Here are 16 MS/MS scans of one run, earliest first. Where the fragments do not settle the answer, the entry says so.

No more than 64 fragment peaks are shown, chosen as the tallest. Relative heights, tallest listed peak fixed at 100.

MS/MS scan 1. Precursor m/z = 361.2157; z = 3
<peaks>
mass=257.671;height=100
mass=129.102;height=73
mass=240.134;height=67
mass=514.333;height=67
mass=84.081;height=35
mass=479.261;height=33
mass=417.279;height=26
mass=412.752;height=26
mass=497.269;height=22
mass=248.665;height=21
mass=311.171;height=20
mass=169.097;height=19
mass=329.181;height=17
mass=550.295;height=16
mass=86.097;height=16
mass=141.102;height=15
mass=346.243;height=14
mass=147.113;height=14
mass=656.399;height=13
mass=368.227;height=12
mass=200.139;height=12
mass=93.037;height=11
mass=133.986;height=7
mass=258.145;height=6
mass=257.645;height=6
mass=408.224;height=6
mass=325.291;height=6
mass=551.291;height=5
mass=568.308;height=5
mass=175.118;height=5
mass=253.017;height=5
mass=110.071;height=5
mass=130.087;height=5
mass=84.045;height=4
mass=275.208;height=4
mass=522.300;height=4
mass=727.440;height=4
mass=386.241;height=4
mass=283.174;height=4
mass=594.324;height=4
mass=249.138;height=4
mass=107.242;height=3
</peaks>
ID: EKPAAAPAAKK
Certainty: 99%
Bonds covered: 9 of 10 | Source protein: Titin (Ttn, A2ASS6) | Position in protein: 9325-9335
Peak identities: 84.05 immonium E-18, 84.08 immonium K-17, 129.10 y1-18, 130.09 y1-17, 147.11 y1, 169.10 b3-18^2+, 200.14 internal-AK, 240.13 b2-18, 249.14 b5^2+, 257.67 y5^2+, 258.15 b2, 275.21 y2, 311.17 internal-PAAA, 346.24 y3, 368.23 internal-KPAA, 408.22 b4-18, 412.75 y9^2+, 417.28 y4, 479.26 b5-18, 497.27 b5, 514.33 y5, 550.30 b6-18, 551.29 b6-17, 568.31 b6, 656.40 y7, 727.44 y8

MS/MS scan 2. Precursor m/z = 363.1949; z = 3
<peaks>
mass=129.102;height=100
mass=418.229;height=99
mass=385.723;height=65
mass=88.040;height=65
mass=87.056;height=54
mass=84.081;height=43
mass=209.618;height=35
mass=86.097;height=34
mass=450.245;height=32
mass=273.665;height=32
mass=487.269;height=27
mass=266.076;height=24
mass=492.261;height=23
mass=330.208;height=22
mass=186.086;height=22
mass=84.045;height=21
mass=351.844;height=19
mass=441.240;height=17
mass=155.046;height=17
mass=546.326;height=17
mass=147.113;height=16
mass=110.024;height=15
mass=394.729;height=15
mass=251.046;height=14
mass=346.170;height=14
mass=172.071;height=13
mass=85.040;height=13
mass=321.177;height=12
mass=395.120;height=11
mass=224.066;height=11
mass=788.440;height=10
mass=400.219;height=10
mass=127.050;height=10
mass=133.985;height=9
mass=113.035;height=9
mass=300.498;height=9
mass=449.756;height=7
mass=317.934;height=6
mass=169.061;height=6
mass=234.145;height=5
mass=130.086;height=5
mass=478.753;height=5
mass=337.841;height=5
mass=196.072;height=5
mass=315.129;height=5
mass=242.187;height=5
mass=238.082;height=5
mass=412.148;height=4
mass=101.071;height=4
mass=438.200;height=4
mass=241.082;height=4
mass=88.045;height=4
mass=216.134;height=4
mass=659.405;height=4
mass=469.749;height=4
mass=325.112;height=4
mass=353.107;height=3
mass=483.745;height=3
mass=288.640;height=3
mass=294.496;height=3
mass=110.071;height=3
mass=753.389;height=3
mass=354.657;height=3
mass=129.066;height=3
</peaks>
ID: NGQEIKPSSK
Certainty: 99%
Bonds covered: 9 of 9 | Source protein: Myosin-binding protein C, fast-type (Mybpc2, Q5XKE0) | Position in protein: 287-296
Peak identities: 84.05 immonium E-18, 84.08 immonium K-17, 86.10 immonium L/I, 87.06 a1, 101.07 immonium Q, 129.10 y1-18, 130.09 y1-17, 147.11 y1, 155.05 b2-17, 172.07 b2, 186.09 internal-GQ, 209.62 y4^2+, 216.13 y2-18, 234.15 y2, 242.19 internal-IK, 273.67 y5^2+, 315.13 internal-GQE, 321.18 y3, 330.21 y6^2+, 385.72 y7-18^2+, 394.73 y7^2+, 400.22 y4-18, 412.15 b4-17, 418.23 y4, 449.76 y8-18^2+, 450.25 y8-17^2+, 478.75 y9-17^2+, 487.27 y9^2+, 546.33 y5, 659.41 y6, 788.44 y7

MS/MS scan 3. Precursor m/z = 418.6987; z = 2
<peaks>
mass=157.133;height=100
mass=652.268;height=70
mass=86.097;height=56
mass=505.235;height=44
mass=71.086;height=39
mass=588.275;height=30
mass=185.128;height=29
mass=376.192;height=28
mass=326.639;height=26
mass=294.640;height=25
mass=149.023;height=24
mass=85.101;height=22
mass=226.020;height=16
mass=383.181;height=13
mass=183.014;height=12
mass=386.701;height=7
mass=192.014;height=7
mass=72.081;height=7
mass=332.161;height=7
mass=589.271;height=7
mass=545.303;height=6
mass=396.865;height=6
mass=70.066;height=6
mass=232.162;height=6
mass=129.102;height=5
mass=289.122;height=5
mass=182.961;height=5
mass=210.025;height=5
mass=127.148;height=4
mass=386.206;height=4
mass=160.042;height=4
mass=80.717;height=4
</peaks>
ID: AIM(ox)EGSGR
Certainty: 90%
Bonds covered: 4 of 7 | Source protein: Myosin-binding protein C, slow-type (Mybpc1, A0A571BEN1) | Position in protein: 552-559
Peak identities: 86.10 immonium L/I, 157.13 a2, 185.13 b2, 294.64 y6-64^2+, 326.64 y6^2+, 332.16 b3, 376.19 y4, 383.18 y7^2+, 386.70 precursor-64^2+, 505.24 y5, 588.28 y6-64, 652.27 y6

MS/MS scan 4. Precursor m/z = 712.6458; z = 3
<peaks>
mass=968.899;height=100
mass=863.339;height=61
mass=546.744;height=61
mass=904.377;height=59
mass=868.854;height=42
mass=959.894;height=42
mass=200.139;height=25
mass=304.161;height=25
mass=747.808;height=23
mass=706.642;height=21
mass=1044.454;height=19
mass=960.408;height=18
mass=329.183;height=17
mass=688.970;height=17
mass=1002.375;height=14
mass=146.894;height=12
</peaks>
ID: AKEANQGTEDTKAEDDEER
Certainty: 90%
Bonds covered: 8 of 18 | Source protein: Kelch-like protein 40 (Klhl40, Q9D783) | Position in protein: 282-300
Peak identities: 200.14 b2, 304.16 y2, 329.18 b3, 546.74 y9^2+, 688.97 y18^3+, 706.64 precursor-18^3+, 747.81 y13^2+, 863.34 y7, 868.85 y15^2+, 904.38 y16^2+, 959.89 y17-18^2+, 960.41 y17-17^2+, 968.90 y17^2+, 1044.45 b10

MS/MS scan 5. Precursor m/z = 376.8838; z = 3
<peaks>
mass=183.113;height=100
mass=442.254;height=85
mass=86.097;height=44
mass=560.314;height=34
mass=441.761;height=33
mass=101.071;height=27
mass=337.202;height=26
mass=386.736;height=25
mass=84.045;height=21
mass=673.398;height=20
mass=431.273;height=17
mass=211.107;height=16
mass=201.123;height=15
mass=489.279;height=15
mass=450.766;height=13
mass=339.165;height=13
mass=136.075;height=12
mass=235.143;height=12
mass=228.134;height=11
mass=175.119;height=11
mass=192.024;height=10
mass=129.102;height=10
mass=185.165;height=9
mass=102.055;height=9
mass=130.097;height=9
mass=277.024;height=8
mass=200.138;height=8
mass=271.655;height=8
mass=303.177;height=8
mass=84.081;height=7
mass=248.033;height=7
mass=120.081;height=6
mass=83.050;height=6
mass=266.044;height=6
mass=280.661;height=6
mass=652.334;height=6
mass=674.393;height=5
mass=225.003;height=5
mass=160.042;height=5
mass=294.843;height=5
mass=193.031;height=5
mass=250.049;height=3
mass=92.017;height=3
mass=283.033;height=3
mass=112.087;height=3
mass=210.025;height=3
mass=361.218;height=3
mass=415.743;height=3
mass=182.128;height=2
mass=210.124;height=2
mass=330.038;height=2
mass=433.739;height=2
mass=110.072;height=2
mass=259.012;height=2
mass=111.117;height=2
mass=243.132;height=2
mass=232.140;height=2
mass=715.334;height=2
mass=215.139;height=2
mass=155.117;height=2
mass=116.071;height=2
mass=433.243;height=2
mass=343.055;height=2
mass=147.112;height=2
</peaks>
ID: EVQVIEKQR
Certainty: 99%
Bonds covered: 7 of 8 | Source protein: Titin (Ttn, A2ASS6) | Position in protein: 3161-3169
Peak identities: 84.05 immonium E-18, 84.08 immonium K-17, 86.10 immonium L/I, 101.07 immonium Q, 102.06 a1, 112.09 immonium R-17, 175.12 y1, 200.14 internal-VQ-28, 201.12 a2, 211.11 b2-18, 215.14 internal-IE-28, 228.13 internal-VQ, 243.13 internal-IE, 271.66 y4-18^2+, 280.66 y4^2+, 303.18 y2, 337.20 y5^2+, 339.17 b3-18, 386.74 y6^2+, 431.27 y3, 441.76 y7-18^2+, 442.25 y7-17^2+, 450.77 y7^2+, 560.31 y4, 673.40 y5

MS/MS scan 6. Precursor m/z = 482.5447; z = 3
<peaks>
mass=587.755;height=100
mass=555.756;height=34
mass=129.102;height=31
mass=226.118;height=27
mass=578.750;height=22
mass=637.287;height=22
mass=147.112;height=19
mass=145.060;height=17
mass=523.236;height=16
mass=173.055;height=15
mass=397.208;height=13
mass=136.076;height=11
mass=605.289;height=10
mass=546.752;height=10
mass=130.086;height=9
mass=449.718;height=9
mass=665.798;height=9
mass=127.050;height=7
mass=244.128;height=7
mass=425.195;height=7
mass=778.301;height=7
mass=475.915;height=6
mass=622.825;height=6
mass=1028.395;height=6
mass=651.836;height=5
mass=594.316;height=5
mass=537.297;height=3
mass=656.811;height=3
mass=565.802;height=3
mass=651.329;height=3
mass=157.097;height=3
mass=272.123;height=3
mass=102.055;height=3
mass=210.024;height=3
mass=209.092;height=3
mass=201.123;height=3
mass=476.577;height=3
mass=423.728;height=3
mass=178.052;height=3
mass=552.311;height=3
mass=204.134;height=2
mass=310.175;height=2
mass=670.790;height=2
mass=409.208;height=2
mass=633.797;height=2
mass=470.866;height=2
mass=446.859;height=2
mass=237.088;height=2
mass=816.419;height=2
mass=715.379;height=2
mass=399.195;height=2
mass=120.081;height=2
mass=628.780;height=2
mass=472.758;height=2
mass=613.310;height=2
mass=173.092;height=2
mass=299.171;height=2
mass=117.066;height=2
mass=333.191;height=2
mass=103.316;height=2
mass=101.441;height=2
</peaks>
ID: DGVEM(ox)TREDSYK
Certainty: 99%
Bonds covered: 9 of 11 | Source protein: Myosin-binding protein C, fast-type (Mybpc2, Q5XKE0) | Position in protein: 376-387
Peak identities: 102.06 immonium E, 129.10 y1-18, 130.09 y1-17, 136.08 immonium Y, 145.06 a2, 147.11 y1, 157.10 internal-GV, 173.06 b2, 244.13 a3, 272.12 b3, 310.18 y2, 397.21 y3, 399.20 y6^2+, 425.20 y10^3+, 449.72 y7^2+, 523.24 y8^2+, 555.76 y9-64^2+, 578.75 y9-18^2+, 587.76 y9^2+, 605.29 y10-64^2+, 628.78 y10-17^2+, 633.80 y11-64^2+, 637.29 y10^2+, 665.80 y11^2+

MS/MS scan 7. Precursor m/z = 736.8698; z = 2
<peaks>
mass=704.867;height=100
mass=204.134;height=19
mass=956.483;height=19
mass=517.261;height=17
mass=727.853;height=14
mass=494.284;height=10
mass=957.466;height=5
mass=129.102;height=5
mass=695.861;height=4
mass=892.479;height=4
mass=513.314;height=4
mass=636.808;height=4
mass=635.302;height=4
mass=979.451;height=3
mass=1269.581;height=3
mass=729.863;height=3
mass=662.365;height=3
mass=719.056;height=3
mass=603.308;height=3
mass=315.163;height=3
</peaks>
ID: LSHRPAFM(ox)PSEGK
Certainty: 90%
Bonds covered: 5 of 12 | Source protein: Alpha-actinin-3 (Actn3, O88990) | Position in protein: 360-372
Peak identities: 129.10 y1-18, 204.13 y2, 315.16 y3-18, 494.28 b4, 517.26 y5, 635.30 b11^2+, 636.81 y11^2+, 662.37 b6, 704.87 precursor-64^2+, 727.85 precursor-18^2+, 892.48 b8-64, 956.48 b8, 979.45 y9, 1269.58 b11

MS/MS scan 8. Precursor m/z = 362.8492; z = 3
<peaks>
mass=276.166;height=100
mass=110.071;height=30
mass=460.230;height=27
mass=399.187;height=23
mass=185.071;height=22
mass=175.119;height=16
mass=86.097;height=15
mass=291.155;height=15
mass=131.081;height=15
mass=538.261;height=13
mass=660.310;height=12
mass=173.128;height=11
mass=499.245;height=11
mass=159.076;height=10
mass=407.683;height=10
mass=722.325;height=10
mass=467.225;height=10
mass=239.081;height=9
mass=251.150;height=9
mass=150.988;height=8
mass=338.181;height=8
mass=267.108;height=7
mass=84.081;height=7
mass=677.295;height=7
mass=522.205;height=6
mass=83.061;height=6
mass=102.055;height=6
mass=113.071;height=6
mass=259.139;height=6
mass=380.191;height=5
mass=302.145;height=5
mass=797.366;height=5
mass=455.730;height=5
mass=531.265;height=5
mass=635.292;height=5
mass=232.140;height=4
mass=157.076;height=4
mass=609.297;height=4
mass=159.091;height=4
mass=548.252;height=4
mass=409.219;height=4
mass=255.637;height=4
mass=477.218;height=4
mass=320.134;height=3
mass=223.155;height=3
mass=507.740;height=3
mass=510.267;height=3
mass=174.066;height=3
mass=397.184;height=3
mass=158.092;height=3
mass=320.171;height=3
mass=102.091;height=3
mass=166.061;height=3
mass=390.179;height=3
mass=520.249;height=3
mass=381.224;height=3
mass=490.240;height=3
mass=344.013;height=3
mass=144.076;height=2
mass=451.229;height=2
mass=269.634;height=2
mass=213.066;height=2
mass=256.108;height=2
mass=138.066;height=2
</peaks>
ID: IHSAENPYR
Certainty: 95%
Bonds covered: 5 of 8 | Source protein: Zinc finger protein 87 (Zfp87, Q8K2A4) | Position in protein: 214-222
Peak identities: 86.10 immonium L/I, 102.06 immonium E, 110.07 immonium H, 158.09 y1-17, 175.12 y1, 223.16 a2, 251.15 b2, 269.63 b5^2+, 320.17 b3-18, 338.18 b3, 381.22 a4, 409.22 b4, 510.27 a5, 520.25 b5-18, 531.27 y4-18, 538.26 b5, 660.31 y5-18

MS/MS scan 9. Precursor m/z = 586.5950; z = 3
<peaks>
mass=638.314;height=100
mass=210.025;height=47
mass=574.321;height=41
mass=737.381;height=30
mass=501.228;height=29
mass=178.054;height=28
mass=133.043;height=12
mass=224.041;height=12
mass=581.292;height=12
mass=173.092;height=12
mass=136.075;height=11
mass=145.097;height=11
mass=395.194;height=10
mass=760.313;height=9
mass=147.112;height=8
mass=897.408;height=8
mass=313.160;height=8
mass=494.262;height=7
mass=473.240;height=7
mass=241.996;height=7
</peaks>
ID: ATNDVGSDTC(cam)VGSVTM(ox)K
Certainty: 99%
Bonds covered: 10 of 16 | Source protein: Titin (Ttn, A2ASS6) | Position in protein: 8361-8377
Peak identities: 133.04 immonium C(cam), 145.10 a2, 147.11 y1, 173.09 b2, 395.19 y3, 494.26 y4, 501.23 b5, 581.29 y5, 638.31 y6, 737.38 y7, 760.31 b8, 897.41 y8

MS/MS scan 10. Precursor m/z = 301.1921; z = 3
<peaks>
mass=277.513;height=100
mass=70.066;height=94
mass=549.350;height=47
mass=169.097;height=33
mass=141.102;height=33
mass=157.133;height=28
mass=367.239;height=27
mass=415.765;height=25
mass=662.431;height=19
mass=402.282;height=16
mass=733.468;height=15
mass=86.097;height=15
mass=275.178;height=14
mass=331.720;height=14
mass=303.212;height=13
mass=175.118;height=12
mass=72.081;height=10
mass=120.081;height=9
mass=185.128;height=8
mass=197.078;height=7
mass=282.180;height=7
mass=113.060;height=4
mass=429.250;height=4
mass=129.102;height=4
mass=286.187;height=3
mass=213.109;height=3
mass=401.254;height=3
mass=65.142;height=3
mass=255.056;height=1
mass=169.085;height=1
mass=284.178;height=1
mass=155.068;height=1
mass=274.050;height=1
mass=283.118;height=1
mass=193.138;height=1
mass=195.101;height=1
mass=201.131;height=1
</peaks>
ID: APAIFVKR
Certainty: 99%
Bonds covered: 7 of 7 | Source protein: Titin (Ttn, A2ASS6) | Position in protein: 8754-8761
Peak identities: 70.07 immonium P, 72.08 immonium V, 86.10 immonium L/I, 120.08 immonium F, 141.10 a2, 157.13 internal-AI-28, 169.10 b2, 175.12 y1, 185.13 internal-AI, 275.18 y4^2+, 277.51 y7^3+, 282.18 internal-PAI, 286.19 y2-17, 303.21 y2, 331.72 y5^2+, 367.24 y6^2+, 402.28 y3, 415.77 y7^2+, 429.25 internal-PAIF, 549.35 y4, 662.43 y5, 733.47 y6

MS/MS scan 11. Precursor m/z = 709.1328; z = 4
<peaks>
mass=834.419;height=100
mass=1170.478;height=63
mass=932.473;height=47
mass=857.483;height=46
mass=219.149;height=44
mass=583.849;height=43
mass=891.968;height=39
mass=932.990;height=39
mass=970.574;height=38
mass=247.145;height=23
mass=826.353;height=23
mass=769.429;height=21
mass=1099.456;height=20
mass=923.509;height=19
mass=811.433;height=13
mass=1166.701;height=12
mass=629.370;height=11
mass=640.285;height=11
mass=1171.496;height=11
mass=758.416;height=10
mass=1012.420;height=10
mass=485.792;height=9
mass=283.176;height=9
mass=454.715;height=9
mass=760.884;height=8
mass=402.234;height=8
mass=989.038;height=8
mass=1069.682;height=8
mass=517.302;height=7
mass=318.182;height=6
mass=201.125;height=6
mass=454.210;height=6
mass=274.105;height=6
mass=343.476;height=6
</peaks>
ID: IRAVNASGPGKPSDTSEPVLVEARPGTK
Certainty: 90%
Bonds covered: 9 of 27 | Source protein: Myomesin 2 (Myom2, Q14BI5) | Position in protein: 887-914
Peak identities: 283.18 internal-PGK, 402.23 y4, 485.79 y9^2+, 517.30 b11-18^2+, 583.85 y11^2+, 629.37 y6, 758.42 y7, 760.88 b16-18^2+, 769.43 b8, 811.43 b24^3+, 834.42 b17^2+, 857.48 y8, 891.97 y17^2+, 923.51 b10, 932.47 b19^2+, 970.57 y9, 989.04 b20^2+, 1166.70 y11

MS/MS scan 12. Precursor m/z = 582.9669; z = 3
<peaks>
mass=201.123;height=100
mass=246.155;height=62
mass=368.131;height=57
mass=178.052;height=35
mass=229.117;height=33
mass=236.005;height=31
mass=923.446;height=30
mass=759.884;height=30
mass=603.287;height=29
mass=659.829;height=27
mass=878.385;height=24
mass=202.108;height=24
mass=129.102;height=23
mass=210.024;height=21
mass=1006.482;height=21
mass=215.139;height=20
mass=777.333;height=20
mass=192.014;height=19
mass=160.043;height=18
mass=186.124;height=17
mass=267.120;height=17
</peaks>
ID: VESLIAQKTEESADAR
Certainty: 90%
Bonds covered: 7 of 15 | Source protein: Laminin subunit beta-1 (Lamb1, P02469) | Position in protein: 1701-1716
Peak identities: 201.12 a2, 229.12 b2, 246.16 y2, 603.29 y11^2+, 659.83 y12^2+, 759.88 y14^2+, 777.33 y7, 878.39 y8, 1006.48 y9

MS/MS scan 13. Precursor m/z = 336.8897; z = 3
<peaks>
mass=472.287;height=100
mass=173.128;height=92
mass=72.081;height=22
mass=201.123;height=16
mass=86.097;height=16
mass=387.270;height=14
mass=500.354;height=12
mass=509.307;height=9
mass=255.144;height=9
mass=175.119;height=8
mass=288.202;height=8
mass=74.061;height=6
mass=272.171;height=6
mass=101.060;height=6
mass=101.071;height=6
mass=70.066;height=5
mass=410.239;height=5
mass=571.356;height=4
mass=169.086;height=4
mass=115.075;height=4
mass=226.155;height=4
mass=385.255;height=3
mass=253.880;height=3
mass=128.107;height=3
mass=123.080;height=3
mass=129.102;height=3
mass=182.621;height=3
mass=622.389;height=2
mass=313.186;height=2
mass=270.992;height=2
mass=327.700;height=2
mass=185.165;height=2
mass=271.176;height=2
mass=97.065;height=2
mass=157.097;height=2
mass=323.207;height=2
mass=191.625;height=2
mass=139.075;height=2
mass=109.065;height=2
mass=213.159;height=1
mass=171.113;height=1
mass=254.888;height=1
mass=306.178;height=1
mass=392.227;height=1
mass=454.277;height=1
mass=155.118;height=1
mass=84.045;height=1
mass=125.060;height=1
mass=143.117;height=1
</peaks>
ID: KPSPVLVLR
Certainty: 99%
Bonds covered: 7 of 8 | Source protein: Titin (Ttn, A2ASS6) | Position in protein: 5754-5762
Peak identities: 70.07 immonium P, 72.08 immonium V, 86.10 immonium L/I, 157.10 b3^2+, 175.12 y1, 226.16 b2, 271.18 y2-17, 288.20 y2, 313.19 b3, 387.27 y3, 392.23 b4-18, 410.24 b4, 500.35 y4, 509.31 b5, 622.39 b6

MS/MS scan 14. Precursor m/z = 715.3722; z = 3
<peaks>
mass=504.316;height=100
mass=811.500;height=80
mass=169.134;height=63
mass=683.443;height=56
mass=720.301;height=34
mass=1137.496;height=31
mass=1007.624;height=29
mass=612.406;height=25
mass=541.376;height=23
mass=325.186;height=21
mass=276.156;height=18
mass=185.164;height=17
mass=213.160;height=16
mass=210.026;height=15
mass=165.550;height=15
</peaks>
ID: VAAENM(ox)YGVGEPVQAAPIIAK
Certainty: 90%
Bonds covered: 5 of 20 | Source protein: Titin (Ttn, A2ASS6) | Position in protein: 15646-15666
Peak identities: 325.19 internal-PVQ, 504.32 y10^2+, 541.38 y5, 612.41 y6, 683.44 y7, 811.50 y8, 1007.62 y10, 1137.50 b11

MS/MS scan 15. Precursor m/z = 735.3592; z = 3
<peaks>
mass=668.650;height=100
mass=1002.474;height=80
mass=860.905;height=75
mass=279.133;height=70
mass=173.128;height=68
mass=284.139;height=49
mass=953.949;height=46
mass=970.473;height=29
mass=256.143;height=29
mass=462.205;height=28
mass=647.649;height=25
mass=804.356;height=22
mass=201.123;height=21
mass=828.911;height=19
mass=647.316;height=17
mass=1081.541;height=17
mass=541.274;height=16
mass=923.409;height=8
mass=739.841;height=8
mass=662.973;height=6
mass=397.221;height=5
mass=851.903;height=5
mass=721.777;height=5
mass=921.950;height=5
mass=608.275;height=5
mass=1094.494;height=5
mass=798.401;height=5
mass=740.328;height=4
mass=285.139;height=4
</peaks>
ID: TVPWLENRVGEPSMSAM(ox)QR
Certainty: 70%
Other contenders: TVPWLENRVGEPSM(ox)SAMQR (15%)
The peaks do not settle the modification site.
Source protein: Alpha-actinin-3 (Actn3, O88990) | Position in protein: 306-324
Peak identities, assuming the first: 173.13 a2, 201.12 b2, 256.14 internal-PW-28, 284.14 internal-PW, 397.22 internal-PWL, 462.21 y8^2+, 608.28 y5, 668.65 y17^3+, 739.84 y13^2+, 804.36 y14^2+, 828.91 y15-64^2+, 851.90 y15-18^2+, 860.91 y15^2+, 921.95 y16-64^2+, 923.41 y8, 953.95 y16^2+, 970.47 y17-64^2+, 1002.47 y17^2+

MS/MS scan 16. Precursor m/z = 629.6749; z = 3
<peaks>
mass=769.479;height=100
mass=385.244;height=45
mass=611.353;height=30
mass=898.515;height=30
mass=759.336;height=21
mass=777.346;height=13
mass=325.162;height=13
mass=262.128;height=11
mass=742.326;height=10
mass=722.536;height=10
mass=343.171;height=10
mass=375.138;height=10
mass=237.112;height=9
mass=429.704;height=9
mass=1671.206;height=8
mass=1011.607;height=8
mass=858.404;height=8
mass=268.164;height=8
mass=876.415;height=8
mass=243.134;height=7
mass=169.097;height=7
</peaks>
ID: ENM(ox)ATLTVLEPAVIIEK
Certainty: 90%
Bonds covered: 4 of 16 | Source protein: Titin (Ttn, A2ASS6) | Position in protein: 6581-6597
Peak identities: 169.10 internal-PA, 243.13 internal-LE, 268.16 internal-PAV, 385.24 y7^2+, 759.34 b7-18, 769.48 y7, 777.35 b7, 858.40 b8-18, 876.42 b8, 898.52 y8, 1011.61 y9

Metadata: Taxon: Mus musculus. The study asks how plakoglobin, the dystrophin glycoprotein complex and the insulin receptor form a signaling assembly that controls mouse skeletal muscle size. Plakoglobin-containing protein complexes from mouse muscle were purified by chromatography (gel filtration, anion exchange or 6His-plakoglobin pull-down), separated by SDS-PAGE and identified by mass spectrometry. Anion exchange (Resource Q) peak fraction of mouse muscle plakoglobin complexes; SDS-PAGE, in-gel reduction, carbamidomethylation, trypsin digestion; C18 reverse-phase nanoLC, Q Exactive Plus, positive mode, top-10 HCD. Sample details: extract: anion exchange (Resource Q) protein complex fraction, SDS-PAGE lane in-gel digest. Protein digestion was performed with trypsin. Fragmentation was done with HCD.